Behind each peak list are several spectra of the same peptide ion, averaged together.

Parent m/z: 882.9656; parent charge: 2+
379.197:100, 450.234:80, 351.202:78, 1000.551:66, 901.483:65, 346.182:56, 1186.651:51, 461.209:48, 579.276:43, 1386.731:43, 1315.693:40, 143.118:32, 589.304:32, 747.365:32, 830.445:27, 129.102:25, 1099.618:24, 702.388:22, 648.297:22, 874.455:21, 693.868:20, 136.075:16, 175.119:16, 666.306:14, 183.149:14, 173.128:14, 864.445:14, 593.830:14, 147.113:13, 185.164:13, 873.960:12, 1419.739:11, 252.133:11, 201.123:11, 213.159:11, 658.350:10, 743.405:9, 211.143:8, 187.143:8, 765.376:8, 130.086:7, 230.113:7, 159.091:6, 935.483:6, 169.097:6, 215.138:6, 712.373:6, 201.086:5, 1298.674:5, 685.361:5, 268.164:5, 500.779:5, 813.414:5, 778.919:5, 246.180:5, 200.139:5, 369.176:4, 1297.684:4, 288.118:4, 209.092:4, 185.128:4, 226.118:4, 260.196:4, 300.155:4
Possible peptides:
1. Q[Gln->pyro-Glu]PAVAESVVAQIKDGNR (secure)
Modified residues: cyclisation to pyroglutamate on Q1
Matched intensity: 83%
Order not fixed by the main ion series: Q1-P2, G15-N16
Fragment matches:
int. PA 169.097
y(1) 175.119
int. AE 201.086
b(2) 209.092
a(3) 252.133
int. PAV 268.164
int. AES 288.118
int. VAE 300.155
y(3) 346.182
a(4) 351.202
b(4) 379.197
b(5) 450.234
y(4) 461.209
y(9)(2+) 500.779
b(6) 579.276
y(5) 589.304
y(11)(2+) 593.830
b(7)-H2O 648.297
y(12)(2+) 658.350
b(7) 666.306
y(6)-NH3 685.361
y(13)(2+) 693.868
y(6) 702.388
y(14)(2+) 743.405
b(8)-H2O 747.365
b(8) 765.376
y(15)(2+) 778.919
y(7)-NH3 813.414
y(7) 830.445
b(9) 864.445
parent-H2O(2+) 873.960
parent-NH3(2+) 874.455
y(8) 901.483
b(10) 935.483
y(9) 1000.551
y(10) 1099.618
y(11) 1186.651
y(12)-H2O 1297.684
y(12)-NH3 1298.674
y(12) 1315.693
y(13) 1386.731
b(14) 1419.739

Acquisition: The sample comes from Escherichia coli. Spectra were acquired by HCD fragmentation.